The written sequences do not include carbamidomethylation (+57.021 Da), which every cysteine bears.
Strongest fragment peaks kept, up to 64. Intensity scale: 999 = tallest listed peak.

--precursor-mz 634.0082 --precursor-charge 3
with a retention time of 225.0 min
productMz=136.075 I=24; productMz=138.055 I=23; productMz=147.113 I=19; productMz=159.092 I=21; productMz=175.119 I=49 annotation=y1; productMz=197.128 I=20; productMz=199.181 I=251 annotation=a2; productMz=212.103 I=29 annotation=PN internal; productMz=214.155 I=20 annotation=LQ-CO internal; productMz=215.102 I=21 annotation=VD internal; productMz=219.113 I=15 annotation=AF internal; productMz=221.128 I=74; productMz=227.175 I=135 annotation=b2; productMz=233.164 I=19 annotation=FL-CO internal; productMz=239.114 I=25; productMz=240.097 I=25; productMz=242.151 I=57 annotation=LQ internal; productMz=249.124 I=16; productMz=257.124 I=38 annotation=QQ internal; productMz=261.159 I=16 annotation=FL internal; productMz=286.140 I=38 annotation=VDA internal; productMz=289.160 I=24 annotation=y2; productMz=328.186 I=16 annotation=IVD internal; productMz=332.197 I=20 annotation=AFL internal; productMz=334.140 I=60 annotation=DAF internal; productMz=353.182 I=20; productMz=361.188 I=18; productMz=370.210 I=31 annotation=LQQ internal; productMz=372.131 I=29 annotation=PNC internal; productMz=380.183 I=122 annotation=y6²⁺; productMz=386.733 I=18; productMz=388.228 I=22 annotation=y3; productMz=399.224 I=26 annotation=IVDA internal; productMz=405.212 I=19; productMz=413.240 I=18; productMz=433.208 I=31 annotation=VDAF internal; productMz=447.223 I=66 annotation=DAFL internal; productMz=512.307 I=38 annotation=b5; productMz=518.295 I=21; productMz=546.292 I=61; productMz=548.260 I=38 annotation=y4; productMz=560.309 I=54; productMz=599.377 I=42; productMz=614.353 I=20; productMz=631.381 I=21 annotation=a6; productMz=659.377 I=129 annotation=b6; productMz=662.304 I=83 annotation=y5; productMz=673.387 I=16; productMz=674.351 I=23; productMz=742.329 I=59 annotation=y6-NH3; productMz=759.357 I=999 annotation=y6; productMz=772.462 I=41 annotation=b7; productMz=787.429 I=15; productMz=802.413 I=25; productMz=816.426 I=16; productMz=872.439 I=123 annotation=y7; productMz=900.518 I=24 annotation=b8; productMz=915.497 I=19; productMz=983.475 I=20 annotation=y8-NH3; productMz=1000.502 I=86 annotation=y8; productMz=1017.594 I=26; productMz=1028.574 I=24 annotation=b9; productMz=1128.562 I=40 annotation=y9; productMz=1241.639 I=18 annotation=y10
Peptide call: LIVDAFLQQLPNCVNR
Assignment confidence: 99%
Molecular formula: C84H138N24O24S
Precursor error: -0.5 ppm
Explained intensity: 81%
Bond coverage: 12 of 15
Order not fixed by the main ion series: V3-A5

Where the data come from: Sample from Homo sapiens. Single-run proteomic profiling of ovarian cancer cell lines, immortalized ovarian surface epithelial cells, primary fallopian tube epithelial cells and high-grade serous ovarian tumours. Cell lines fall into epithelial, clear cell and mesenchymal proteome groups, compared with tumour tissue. The sample: material: high-grade serous ovarian tumour tissue; clinical group: high-grade serous ovarian cancer. For digestion, trypsin was used. Fragmentation was done with HCD.